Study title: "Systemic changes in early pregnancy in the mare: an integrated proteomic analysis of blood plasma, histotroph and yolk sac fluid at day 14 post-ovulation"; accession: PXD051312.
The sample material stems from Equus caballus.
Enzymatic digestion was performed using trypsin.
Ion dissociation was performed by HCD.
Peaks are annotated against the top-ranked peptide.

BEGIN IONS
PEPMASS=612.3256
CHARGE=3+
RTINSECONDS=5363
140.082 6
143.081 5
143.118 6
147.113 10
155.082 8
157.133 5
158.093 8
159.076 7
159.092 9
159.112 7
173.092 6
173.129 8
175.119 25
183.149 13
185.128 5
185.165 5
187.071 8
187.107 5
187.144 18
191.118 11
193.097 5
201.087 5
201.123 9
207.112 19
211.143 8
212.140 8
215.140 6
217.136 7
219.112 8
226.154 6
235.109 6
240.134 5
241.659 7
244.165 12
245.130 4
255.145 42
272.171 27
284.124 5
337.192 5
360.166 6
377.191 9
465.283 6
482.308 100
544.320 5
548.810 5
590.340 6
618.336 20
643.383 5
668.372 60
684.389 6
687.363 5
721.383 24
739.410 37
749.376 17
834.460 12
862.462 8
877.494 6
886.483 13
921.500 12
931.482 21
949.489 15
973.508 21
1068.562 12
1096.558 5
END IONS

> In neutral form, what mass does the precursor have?
1833.955 Da, from (m/z − 1.00728) × 3.

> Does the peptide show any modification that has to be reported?
No, there is none to report.

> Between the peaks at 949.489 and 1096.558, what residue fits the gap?
The two peaks differ by 147.069; this matches phenylalanine (F), residue mass 147.068.

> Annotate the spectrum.
y1-NH3 158.093
internal GE-CO 159.076
internal LS-CO 173.129
y1 175.119
internal PL-CO 183.149
internal GE 187.071
internal FA-CO 191.118
a2 193.097
internal LS 201.123
internal SF-CO 207.112
internal PL 211.143
internal ML-CO 217.136
internal FA 219.112
internal SF 235.109
y4 2+ 241.659
internal ML 245.130
y2-NH3 255.145
y2 272.171
internal GEP 284.124
b3-NH3 360.166
b3 377.191
y4-NH3 465.283
y4 482.308
a5 590.340
b5 618.336
y6 668.372
y13-NH3 2+ 721.383
y7 739.410
b6 749.376
a7 834.460
b7 862.462
y8 886.483
a8 921.500
b8-H2O 931.482
b8 949.489
y9 973.508
a9 1068.562
b9 1096.558

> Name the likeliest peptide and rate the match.
GYRIQMLSFAGEPLPR (0.99)

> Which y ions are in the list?
y1, y2, y4, y6, y7, y8 and y9.